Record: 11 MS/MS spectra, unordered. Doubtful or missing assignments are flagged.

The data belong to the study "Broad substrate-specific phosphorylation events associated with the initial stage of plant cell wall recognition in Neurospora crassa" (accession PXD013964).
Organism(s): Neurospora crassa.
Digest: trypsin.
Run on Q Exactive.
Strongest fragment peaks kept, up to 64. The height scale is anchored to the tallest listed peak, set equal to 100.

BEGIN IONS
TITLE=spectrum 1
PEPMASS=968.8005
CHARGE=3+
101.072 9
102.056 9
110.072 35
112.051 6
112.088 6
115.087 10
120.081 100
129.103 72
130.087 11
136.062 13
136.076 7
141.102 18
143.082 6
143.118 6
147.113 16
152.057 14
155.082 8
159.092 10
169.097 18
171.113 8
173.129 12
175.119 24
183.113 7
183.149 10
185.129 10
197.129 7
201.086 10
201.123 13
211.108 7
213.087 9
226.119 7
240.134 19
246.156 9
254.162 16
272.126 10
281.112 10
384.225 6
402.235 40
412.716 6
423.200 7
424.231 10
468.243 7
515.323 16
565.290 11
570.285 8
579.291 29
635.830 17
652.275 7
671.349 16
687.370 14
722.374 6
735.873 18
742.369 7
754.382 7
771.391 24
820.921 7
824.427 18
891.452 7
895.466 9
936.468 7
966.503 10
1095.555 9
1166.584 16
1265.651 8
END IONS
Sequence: (+42.01)-S(+79.97)VKEHHSTVGAIAEAVAEAAHGDLPGTK (leaning, 80%) / (+42.01)-SVKEHHS(+79.97)TVGAIAEAVAEAAHGDLPGTK (doubtful, 15%)
From protein: Woronin sorting complex protein (wsc, U9W802)
Location: 2-29
Protein's organism: Neurospora crassa
Assigned peaks, taking the likeliest candidate: 102.056 -> immonium E, 110.072 -> immonium H, 129.103 -> y1-18, 130.087 -> y1-17, 147.113 -> y1, 211.108 -> b2-98, 272.126 -> int(AEA), 384.225 -> y4-18, 402.235 -> y4, 412.716 -> y8^2, 423.200 -> int(HGDL), 468.243 -> b4-98, 515.323 -> y5, 579.291 -> b11-98^2, 635.830 -> b12-98^2, 671.349 -> b13-98^2, 687.370 -> y7, 735.873 -> b14-98^2, 742.369 -> b6-98, 771.391 -> b15-98^2, 820.921 -> b16-98^2, 824.427 -> y8, 895.466 -> y9, 966.503 -> y10, 1095.555 -> y11, 1166.584 -> y12, 1265.651 -> y13

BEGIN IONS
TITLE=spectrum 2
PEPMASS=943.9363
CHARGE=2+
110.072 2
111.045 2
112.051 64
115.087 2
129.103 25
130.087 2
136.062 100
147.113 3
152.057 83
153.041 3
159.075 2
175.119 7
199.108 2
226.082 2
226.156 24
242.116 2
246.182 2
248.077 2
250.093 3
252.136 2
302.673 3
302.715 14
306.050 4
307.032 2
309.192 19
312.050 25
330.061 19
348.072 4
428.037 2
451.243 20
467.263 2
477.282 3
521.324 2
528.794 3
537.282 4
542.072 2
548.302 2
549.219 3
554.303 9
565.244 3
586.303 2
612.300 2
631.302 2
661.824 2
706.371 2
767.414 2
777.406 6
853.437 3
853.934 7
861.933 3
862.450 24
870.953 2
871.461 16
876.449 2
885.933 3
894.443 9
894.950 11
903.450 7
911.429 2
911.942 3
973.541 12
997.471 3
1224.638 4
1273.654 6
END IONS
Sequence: TGT(+79.97)PKPAT(+79.97)PVAGTSTNVK (tentative, 60%) / T(+79.97)GTPKPAT(+79.97)PVAGTSTNVK (doubtful, 30%)
From protein: Ubiquitin fusion degradation protein (NCU06856, Q1K8J9)
Location: 272-289
Protein's organism: Neurospora crassa
Assigned peaks, taking the likeliest candidate: 129.103 -> y1-18, 130.087 -> y1-17, 147.113 -> y1, 159.075 -> b2, 242.116 -> b3-98, 246.182 -> y2, 467.263 -> b5-98, 528.794 -> y11-98^2, 548.302 -> y5, 565.244 -> b5, 661.824 -> y13^2, 706.371 -> y7, 777.406 -> y8, 894.950 -> precursor-98^2, 973.541 -> y10, 1224.638 -> y13-98

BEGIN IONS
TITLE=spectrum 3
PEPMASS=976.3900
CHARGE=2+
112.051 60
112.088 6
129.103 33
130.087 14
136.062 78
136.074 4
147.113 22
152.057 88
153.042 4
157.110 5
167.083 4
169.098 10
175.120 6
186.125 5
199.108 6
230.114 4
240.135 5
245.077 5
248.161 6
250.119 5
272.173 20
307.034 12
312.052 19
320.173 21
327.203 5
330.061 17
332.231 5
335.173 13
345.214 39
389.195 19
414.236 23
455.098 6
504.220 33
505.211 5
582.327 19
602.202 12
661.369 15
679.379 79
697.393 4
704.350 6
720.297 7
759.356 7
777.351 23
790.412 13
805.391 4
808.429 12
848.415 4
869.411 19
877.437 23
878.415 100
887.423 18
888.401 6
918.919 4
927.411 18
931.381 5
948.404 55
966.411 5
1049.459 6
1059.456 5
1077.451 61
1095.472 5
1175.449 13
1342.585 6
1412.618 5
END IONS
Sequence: RYS(+79.97)DSEIDEPPAS(+79.97)PTK (confident, 98%)
Precursor error: +0.3 ppm
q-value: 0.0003
From protein: Cytoplasmic dynein 1 intermediate chain 2 (ro-6, Q7S2K7)
Location: 159-174
Protein's organism: Neurospora crassa
Assigned peaks: 112.088 -> immonium R-17, 129.103 -> y1-18, 130.087 -> y1-17, 136.074 -> immonium Y, 147.113 -> y1, 169.098 -> int(PA), 199.108 -> int(PT), 245.077 -> int(DE), 248.161 -> y2, 320.173 -> b2, 327.203 -> y3-18, 345.214 -> y3, 389.195 -> b3-98, 414.236 -> y4-98, 504.220 -> b4-98, 582.327 -> y6-98, 602.202 -> b4, 679.379 -> y7-98, 720.297 -> b6-98, 777.351 -> y7, 808.429 -> y8-98, 927.411 -> precursor-98^2, 948.404 -> b8-98, 1077.451 -> b9-98, 1342.585 -> b12-98

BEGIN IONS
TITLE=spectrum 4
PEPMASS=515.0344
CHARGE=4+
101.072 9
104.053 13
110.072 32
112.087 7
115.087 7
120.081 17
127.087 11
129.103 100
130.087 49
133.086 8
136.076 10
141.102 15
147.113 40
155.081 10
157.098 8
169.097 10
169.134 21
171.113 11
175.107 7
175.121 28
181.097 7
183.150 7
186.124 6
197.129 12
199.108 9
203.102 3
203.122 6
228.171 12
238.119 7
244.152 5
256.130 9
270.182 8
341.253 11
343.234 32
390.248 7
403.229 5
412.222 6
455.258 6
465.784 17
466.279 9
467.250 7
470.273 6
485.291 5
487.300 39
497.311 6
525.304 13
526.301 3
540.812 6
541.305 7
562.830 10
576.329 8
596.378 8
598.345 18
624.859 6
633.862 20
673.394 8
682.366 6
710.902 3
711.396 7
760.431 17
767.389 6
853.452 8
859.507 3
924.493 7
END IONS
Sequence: VKIPTGPAATSRPVST(+79.97)APVK (tentative, 50%) / VKIPTGPAATSRPVS(+79.97)TAPVK (doubtful, 20%) / VKIPTGPAATS(+79.97)RPVSTAPVK (doubtful, 15%) / VKIPTGPAAT(+79.97)SRPVSTAPVK (doubtful, 10%)
From protein: GYF domain-containing protein (NCU09657, Q7S266)
Location: 1330-1349
Protein's organism: Neurospora crassa
Assigned peaks, taking the likeliest candidate: 112.087 -> immonium R-17, 129.103 -> y1-18, 130.087 -> y1-17, 147.113 -> y1, 228.171 -> b2, 238.119 -> int(PTG-18), 256.130 -> int(PTG), 270.182 -> b5^2, 341.253 -> b3, 343.234 -> y3, 497.311 -> y5-98, 562.830 -> y11-98^2, 596.378 -> b6, 598.345 -> y12-98^2, 633.862 -> y13-98^2, 710.902 -> y15-98^2

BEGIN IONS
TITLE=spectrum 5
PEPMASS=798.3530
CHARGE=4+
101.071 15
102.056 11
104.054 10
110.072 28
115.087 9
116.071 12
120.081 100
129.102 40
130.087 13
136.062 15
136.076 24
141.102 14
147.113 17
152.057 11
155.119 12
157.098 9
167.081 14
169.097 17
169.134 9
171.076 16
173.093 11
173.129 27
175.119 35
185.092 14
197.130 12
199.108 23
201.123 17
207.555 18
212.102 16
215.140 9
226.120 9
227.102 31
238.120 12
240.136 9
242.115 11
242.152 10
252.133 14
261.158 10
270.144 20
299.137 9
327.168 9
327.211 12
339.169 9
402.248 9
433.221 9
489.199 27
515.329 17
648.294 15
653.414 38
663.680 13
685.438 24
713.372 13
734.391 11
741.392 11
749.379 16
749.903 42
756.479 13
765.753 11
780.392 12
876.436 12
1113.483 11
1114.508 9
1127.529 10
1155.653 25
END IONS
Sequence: QT(+79.97)TMMSNASDDTAIPEFDPNSTAGILVQR (doubtful, 30%) / QTTMMS(+79.97)NASDDTAIPEFDPNSTAGILVQR (doubtful, 20%) / QTT(+79.97)MMSNASDDTAIPEFDPNSTAGILVQR (doubtful, 15%) / QTTMMSNAS(+79.97)DDTAIPEFDPNSTAGILVQR (doubtful, 10%)
Assigned peaks, taking the likeliest candidate: 101.071 -> a1, 102.056 -> immonium E, 104.054 -> immonium M, 120.081 -> immonium F, 175.119 -> y1, 212.102 -> b2-98, 242.152 -> int(AGI), 299.137 -> int(PNS), 402.248 -> y3, 489.199 -> int(PEFD), 515.329 -> y4, 685.438 -> y6, 756.479 -> y7, 1155.653 -> y11

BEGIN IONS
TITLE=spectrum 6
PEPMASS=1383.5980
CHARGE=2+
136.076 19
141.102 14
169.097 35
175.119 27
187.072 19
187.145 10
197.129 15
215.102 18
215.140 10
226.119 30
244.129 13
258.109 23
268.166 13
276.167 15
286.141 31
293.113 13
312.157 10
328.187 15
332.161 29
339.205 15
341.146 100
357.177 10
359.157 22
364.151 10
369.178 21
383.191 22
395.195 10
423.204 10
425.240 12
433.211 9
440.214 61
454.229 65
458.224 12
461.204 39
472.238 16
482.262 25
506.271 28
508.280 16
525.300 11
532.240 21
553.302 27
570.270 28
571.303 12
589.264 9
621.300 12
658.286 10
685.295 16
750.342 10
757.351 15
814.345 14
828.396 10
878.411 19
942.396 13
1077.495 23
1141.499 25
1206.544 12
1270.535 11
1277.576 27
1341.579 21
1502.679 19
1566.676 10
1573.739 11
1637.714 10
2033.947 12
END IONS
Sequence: VDAATLPAYEAGS(+79.97)VAEAQQEDFM(+15.99)TR (confident, 98%)
Precursor error: -2.8 ppm
From protein: Amino acid permease NAAP1 (pmg, Q1K4N1)
Location: 80-104
Protein's organism: Neurospora crassa
Assigned peaks: 136.076 -> immonium Y, 175.119 -> y1, 215.102 -> b2, 226.119 -> int(AAT-18), 244.129 -> int(AAT), 258.109 -> int(DAA), 276.167 -> y2, 286.141 -> b3, 332.161 -> int(PAY), 357.177 -> b4, 359.157 -> int(DAAT), 364.151 -> int(AYE), 423.204 -> y3, 440.214 -> b5-18, 458.224 -> b5, 461.204 -> int(PAYE), 506.271 -> y4-64, 532.240 -> int(PAYEA), 553.302 -> b6-18, 570.270 -> y4, 571.303 -> b6, 589.264 -> int(PAYEAG), 621.300 -> y5-64, 685.295 -> y5, 750.342 -> y6-64, 814.345 -> y6, 942.396 -> y7, 1077.495 -> y9-64, 1141.499 -> y9, 1206.544 -> y10-64, 1270.535 -> y10, 1277.576 -> y11-64, 1341.579 -> y11, 1566.676 -> y14-98, 1637.714 -> y15-98

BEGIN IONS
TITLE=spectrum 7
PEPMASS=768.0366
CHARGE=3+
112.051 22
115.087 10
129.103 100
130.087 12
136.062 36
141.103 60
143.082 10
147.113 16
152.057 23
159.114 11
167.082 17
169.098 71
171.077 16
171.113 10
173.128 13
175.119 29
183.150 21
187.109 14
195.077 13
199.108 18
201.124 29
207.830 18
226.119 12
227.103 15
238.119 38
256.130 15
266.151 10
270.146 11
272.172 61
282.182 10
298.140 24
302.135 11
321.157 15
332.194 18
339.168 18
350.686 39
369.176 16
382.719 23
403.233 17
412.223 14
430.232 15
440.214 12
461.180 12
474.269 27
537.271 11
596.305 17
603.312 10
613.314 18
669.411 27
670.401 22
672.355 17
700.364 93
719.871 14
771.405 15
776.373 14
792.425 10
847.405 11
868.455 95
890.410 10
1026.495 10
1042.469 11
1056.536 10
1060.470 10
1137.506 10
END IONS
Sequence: KAETPS(+79.97)PVSTPASTPAPEAAAGGK (fairly confident, 90%) / KAET(+79.97)PSPVSTPASTPAPEAAAGGK (doubtful, 5%)
Precursor error: -0.4 ppm
From protein: Eukaryotic translation initiation factor 5B (NCU05270, Q7S829)
Location: 195-218
Protein's organism: Neurospora crassa
Assigned peaks, taking the likeliest candidate: 129.103 -> y1-18, 130.087 -> y1-17, 147.113 -> y1, 187.109 -> y2-17, 238.119 -> int(PAS-18), 256.130 -> int(PAS), 266.151 -> int(PAP), 270.146 -> int(TPA), 298.140 -> int(APE), 302.135 -> int(AET), 332.194 -> y4, 350.686 -> y8^2, 369.176 -> int(APEA), 403.233 -> y5, 412.223 -> b4-18, 430.232 -> b4, 440.214 -> int(PEAAA), 461.180 -> int(PS(+79.97)PV), 474.269 -> y6, 537.271 -> int(PAPEAA), 596.305 -> b6-98, 603.312 -> y7, 700.364 -> y8, 771.405 -> y9, 792.425 -> b8-98, 868.455 -> y10, 890.410 -> b8, 1056.536 -> y12, 1060.470 -> b10-18

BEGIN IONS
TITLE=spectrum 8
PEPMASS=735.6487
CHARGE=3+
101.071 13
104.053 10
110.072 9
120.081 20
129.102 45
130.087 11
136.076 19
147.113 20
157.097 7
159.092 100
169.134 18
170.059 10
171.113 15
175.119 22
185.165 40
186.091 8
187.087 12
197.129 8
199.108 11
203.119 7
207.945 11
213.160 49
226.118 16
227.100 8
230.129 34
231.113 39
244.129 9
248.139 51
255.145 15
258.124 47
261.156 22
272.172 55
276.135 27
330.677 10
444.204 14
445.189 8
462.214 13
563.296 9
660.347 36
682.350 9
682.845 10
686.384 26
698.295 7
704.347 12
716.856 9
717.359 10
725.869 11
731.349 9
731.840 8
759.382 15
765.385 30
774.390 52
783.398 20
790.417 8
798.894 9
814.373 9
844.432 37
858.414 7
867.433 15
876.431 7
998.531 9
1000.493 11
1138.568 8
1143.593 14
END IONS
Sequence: QFWPSS(+79.97)RPQS(+79.97)PSPSGFPR (tentative, 60%) / QFWPS(+79.97)SRPQS(+79.97)PSPSGFPR (doubtful, 35%)
From protein: choline-phosphate cytidylyltransferase (NCU03880, Q7RXH0)
Location: 385-402
Protein's organism: Neurospora crassa
Assigned peaks, taking the likeliest candidate: 101.071 -> a1, 120.081 -> immonium F, 159.092 -> immonium W, 175.119 -> y1, 248.139 -> a2, 255.145 -> y2-17, 258.124 -> b2-18, 272.172 -> y2, 276.135 -> b2, 330.677 -> y6^2, 444.204 -> b3-18, 445.189 -> b3-17, 462.214 -> b3, 563.296 -> y5, 660.347 -> y6, 844.432 -> y8, 1138.568 -> y11-98

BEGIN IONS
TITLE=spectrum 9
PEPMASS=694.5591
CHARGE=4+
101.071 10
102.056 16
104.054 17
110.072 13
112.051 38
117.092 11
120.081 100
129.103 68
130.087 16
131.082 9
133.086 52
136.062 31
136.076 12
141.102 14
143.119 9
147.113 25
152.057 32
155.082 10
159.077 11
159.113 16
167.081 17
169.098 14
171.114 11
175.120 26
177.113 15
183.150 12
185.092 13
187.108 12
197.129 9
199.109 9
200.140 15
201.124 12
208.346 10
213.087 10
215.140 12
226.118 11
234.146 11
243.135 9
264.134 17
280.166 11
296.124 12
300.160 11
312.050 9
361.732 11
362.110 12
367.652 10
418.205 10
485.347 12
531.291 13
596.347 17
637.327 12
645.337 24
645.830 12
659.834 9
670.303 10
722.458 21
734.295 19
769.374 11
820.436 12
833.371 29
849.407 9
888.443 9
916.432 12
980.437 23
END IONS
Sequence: MM(+15.99)SRPDVFPPS(+79.97)PESAETPAS(+79.97)PLKK (doubtful, 35%) / M(+15.99)MSRPDVFPPSPESAET(+79.97)PAS(+79.97)PLKK (doubtful, 30%) / M(+15.99)MSRPDVFPPS(+79.97)PESAETPAS(+79.97)PLKK (doubtful, 15%) / M(+15.99)MSRPDVFPPSPES(+79.97)AETPAS(+79.97)PLKK (doubtful, 5%)
From protein: Zinc finger C2H2 LYAR-type domain-containing protein (NCU03274, V5IR20)
Location: 234-257
Protein's organism: Neurospora crassa
Assigned peaks, taking the likeliest candidate: 102.056 -> immonium E, 104.054 -> immonium M, 120.081 -> immonium F, 129.103 -> y1-18, 130.087 -> y1-17, 147.113 -> y1, 361.732 -> y7-98^2, 362.110 -> int(PPS(+79.97)), 367.652 -> b6^2, 485.347 -> y4, 670.303 -> b6-64, 722.458 -> y7-98, 734.295 -> b6, 769.374 -> b7-64, 820.436 -> y7, 833.371 -> b7, 849.407 -> y16-98^2, 916.432 -> b8-64, 980.437 -> b8

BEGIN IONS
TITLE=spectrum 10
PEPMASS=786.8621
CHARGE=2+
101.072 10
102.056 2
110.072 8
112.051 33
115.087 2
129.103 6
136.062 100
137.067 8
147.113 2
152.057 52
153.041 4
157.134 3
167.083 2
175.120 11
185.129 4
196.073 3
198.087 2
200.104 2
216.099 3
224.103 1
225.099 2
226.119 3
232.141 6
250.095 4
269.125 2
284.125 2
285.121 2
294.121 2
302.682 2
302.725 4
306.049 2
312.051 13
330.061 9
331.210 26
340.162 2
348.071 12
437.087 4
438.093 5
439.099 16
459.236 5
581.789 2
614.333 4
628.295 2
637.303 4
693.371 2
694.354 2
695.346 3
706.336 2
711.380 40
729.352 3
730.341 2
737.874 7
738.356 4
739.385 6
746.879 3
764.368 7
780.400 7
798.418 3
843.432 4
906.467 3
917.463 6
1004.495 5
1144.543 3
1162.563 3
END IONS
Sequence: LAQSASHS(+79.97)PPADVGR (confident, 99%)
Precursor error: +0.2 ppm
From protein: Nitrogen catabolic enzyme regulatory protein (nit-2, P19212)
Location: 688-702
Protein's organism: Neurospora crassa
Assigned peaks: 101.072 -> immonium Q, 110.072 -> immonium H, 157.134 -> a2, 175.120 -> y1, 185.129 -> b2, 232.141 -> y2, 284.125 -> int(PAD), 331.210 -> y3, 459.236 -> y9-98^2, 581.789 -> y12-98^2, 614.333 -> y6, 693.371 -> y7-18, 694.354 -> y7-17, 695.346 -> b7, 711.380 -> y7, 737.874 -> precursor-98^2, 764.368 -> b8-98, 780.400 -> y8-98, 917.463 -> y9-98, 1004.495 -> y10-98, 1144.543 -> b12-98, 1162.563 -> y12-98

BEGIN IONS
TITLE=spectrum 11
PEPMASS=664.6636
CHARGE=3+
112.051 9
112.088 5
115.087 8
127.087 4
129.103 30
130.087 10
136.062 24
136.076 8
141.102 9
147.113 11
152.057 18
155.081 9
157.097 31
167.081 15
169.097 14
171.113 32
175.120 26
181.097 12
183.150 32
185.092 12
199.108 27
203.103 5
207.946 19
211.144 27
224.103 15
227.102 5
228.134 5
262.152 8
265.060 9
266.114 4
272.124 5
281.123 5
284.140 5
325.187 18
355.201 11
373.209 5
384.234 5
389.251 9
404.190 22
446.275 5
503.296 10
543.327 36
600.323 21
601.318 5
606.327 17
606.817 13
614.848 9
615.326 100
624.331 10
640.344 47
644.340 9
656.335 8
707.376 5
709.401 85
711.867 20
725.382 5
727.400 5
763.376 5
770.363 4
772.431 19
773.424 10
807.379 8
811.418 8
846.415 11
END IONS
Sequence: VGVPTPINSSTS(+79.97)PTANGGKK (tentative, 40%) / VGVPT(+79.97)PINSSTSPTANGGKK (doubtful, 15%) / VGVPTPINSS(+79.97)TSPTANGGKK (doubtful, 15%) / VGVPTPINS(+79.97)STSPTANGGKK (doubtful, 10%)
Assigned peaks, taking the likeliest candidate: 129.103 -> a2, 130.087 -> y1-17, 147.113 -> y1, 157.097 -> b2, 389.251 -> y4, 503.296 -> y5, 772.431 -> y8